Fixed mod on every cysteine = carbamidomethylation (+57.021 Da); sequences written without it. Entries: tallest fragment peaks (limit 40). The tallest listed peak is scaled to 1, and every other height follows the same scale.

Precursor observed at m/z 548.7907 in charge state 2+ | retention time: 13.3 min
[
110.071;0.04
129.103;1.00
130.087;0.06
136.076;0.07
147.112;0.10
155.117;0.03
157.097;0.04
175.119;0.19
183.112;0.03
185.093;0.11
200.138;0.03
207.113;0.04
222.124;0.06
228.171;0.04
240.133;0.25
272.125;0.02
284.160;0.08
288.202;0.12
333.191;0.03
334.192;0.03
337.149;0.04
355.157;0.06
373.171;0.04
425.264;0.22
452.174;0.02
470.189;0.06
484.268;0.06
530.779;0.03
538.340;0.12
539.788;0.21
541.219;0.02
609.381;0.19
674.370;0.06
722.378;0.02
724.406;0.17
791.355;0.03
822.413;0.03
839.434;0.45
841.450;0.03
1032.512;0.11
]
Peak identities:
175.12,y1
288.20,y2
425.26,y3
538.34,y4
609.38,y5
724.41,y6
839.43,y7
484.27,y8(2+)
373.17,b3
822.41,y7-NH3
240.13,b2-H2O
355.16,b3-H2O
470.19,b4-H2O
541.22,b5-H2O
791.36,b7-H2O
539.79,precursor-H2O(2+)
110.07,immonium H
Leading candidate: EKDDALHLR - 0.99
Calculated monoisotopic mass: 1095.5673 Da; Precursor error: -0.4 ppm; Explained intensity: 52%; Backbone bonds with an ion: 8 of 8; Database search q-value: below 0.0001; Neutral mass: 1095.567 Da

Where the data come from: Sample species: Arabidopsis thaliana. Recorded for this sample: strain: Col-0; material: seedling nuclei; time: 15-day-old seedlings; medium: MS medium with 1% sucrose; extract: nuclear protein extract. The digesting enzyme was trypsin. Spectrometer: Q Exactive Plus.